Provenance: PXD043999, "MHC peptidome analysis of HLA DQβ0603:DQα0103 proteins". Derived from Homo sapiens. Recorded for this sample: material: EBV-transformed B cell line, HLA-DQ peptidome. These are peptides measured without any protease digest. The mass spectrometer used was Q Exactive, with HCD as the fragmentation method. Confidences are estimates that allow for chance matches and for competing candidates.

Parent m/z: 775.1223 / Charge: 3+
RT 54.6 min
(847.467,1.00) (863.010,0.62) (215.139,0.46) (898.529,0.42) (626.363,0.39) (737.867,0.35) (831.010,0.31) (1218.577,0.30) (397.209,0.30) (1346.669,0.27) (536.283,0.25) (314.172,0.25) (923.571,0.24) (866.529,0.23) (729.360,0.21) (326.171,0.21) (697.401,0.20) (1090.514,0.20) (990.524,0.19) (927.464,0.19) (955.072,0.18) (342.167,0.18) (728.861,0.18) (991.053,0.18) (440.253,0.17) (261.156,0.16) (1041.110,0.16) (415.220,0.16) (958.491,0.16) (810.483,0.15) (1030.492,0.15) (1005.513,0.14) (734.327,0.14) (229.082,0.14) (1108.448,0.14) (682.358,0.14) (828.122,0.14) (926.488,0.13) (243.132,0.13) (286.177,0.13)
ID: EITALAPSTM[Oxidation]KIKIIAPPERK
Confidence: 90%
Not ruled out: none close
Calculated monoisotopic mass: 2322.3345 Da | Share of listed intensity explained: 44% | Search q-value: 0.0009 | Neutral mass: 2322.345 Da | Order not shown by the fragments: E1-I2, T3-A4, P7-K13, P17-K21
Labelled peaks: 215.139 a2, 243.132 b2, 286.177 ITA internal, 326.171 b3-H2O, 397.209 b4-H2O, 415.220 b4, 626.363 y5, 697.401 y6, 810.483 y7, 831.010 y15-CH4SO 2+, 863.010 y15 2+, 866.529 y16-CH4SO 2+, 898.529 y16 2+, 923.571 y8, 955.072 y17 2+, 1041.110 y19 2+